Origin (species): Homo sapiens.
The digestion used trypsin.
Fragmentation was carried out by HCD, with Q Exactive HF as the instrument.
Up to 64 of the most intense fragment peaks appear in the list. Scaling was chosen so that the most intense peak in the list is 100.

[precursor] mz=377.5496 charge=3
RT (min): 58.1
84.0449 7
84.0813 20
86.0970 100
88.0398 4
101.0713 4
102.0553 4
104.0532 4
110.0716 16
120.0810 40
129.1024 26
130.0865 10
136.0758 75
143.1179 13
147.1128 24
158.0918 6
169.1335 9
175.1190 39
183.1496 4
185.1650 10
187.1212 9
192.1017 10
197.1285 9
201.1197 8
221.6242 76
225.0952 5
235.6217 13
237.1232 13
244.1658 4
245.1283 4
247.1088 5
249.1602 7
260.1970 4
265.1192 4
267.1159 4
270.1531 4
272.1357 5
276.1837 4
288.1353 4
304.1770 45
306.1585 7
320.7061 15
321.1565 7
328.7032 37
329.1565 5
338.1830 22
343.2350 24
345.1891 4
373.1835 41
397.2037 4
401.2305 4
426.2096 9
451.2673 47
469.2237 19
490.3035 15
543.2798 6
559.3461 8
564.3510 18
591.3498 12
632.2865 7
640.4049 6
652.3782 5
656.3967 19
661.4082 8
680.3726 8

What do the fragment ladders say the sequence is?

Neutral precursor mass: 1129.627 Da, from m/z 377.5496 at charge 3+.

y ladder from the C-terminus, baseline water + proton = 19.018:
y1 175.1190: +156.1012 = R
y2 338.1830: +163.0640 = Y
y3 451.2673: +113.0843 = L/I
y4 564.3510: +113.0837 = L/I
y5 661.4082: +97.0572 = P
Mass difference, last y ion to MH+: 469.23 = an open gap

From a start of one proton (1.007), the b ions read from the N-terminal end:
b2 272.1357: +271.1284 = a gap that may be D + R (this step gives no order)
b3 373.1835: +101.0478 = T
b 680.3726: +307.1891 = an open gap
From the last b ion to the whole peptide (MH+ - H2O): 432.25 = an open gap

b 373.1835 plus y 661.4082 differs from the neutral mass plus two protons by 97.05 = P

The steps fix (271.1284 Da)TPPLLYR, where a mass stands for residues that they leave open. L stands for leucine or isoleucine, which have the same mass.

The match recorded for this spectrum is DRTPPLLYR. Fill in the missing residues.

271.1284: DR, 271.128 by calculation
Whole peptide: calculated 1129.624 Da, measured 1129.627.

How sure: secure
Fragment ions:
* 86.0970 = immonium L/I
* 88.0398 = a1
* 136.0758 = immonium Y
* 158.0918 = y1-NH3
* 175.1190 = y1
* 235.6217 = b4^2
* 272.1357 = b2
* 321.1565 = y2-NH3
* 338.1830 = y2
* 345.1891 = a3
* 373.1835 = b3
* 451.2673 = y3
* 564.3510 = y4
* 652.3782 = a6
* 661.4082 = y5
* 680.3726 = b6